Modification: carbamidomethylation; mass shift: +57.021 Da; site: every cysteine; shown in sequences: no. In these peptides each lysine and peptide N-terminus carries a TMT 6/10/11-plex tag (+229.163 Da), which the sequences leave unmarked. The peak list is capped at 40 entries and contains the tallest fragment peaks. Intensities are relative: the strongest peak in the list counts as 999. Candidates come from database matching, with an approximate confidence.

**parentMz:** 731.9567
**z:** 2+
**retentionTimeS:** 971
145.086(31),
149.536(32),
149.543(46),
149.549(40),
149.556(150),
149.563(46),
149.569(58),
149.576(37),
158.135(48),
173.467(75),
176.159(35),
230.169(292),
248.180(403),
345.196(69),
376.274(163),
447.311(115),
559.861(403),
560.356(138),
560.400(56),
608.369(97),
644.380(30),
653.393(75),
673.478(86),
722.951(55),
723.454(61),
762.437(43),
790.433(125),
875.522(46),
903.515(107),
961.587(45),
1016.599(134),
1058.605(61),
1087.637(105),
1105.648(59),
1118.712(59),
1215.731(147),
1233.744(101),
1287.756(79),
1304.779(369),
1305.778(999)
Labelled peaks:
| m/z | ion |
|---|---|
| 376.27 | y1 |
| 447.31 | y2 |
| 560.40 | y3 |
| 673.48 | y4 |
| 790.43 | b4 |
| 903.52 | b5 |
| 1016.60 | b6 |
| 1087.64 | b7 |
| 644.38 | b3-NH3 |
| 762.44 | a4 |
| 875.52 | a5 |
| 722.95 | p-H2O^2+ |
| 723.45 | p-NH3^2+ |
| 230.17 | whole tag |
Best hit: RFQELIAK (prob. 90%)
Mods: only the fixed ones | Molecular formula: C62[13C]8H117N15[15N]2O16 | Precursor error: -5.8 ppm | Matched intensity: 28% | Bond coverage: 4 of 7 | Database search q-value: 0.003 | Organism: Chaetomium thermophilum | Order not fixed by the main ion series: R1-E4

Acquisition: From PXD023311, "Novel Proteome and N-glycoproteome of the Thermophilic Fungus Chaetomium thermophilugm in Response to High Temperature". Sample species: Thermochaetoides thermophila. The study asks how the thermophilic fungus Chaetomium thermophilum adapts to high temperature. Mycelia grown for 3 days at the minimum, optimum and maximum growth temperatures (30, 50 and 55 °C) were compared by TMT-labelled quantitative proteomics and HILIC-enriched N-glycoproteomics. The sample: strain: CGMCC 3.17990; material: mycelium; medium: CCM medium; time: 3 days growth; temperature: 30, 50 and 55 °C mixed in one TMT set; fraction: 7. The peptides result from digestion with trypsin. The instrument was Q Exactive Plus, and the fragmentation method was HCD.